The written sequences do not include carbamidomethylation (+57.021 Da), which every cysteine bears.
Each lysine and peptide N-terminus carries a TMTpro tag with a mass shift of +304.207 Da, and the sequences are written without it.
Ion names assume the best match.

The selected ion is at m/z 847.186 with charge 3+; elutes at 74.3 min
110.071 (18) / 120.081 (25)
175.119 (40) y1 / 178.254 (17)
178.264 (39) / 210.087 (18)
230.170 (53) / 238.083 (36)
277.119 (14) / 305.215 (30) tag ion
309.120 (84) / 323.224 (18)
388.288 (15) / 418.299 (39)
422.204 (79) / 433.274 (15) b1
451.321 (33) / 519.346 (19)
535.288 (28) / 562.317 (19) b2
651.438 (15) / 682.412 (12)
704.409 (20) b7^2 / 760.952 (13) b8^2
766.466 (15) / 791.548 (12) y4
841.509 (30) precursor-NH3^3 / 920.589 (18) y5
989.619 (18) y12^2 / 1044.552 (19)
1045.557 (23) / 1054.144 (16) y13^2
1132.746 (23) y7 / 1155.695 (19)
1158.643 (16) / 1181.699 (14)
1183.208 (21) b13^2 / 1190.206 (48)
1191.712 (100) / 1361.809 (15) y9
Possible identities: {"QEALKNDLVEALKR": "high, 99%"}
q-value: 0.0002

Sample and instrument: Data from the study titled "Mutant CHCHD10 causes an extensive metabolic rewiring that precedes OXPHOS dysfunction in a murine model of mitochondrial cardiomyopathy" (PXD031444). Sampled organism(s): Mus musculus. Conditions of this sample: material: heart. Digest: trypsin. Measured on Orbitrap Fusion Lumos (HCD).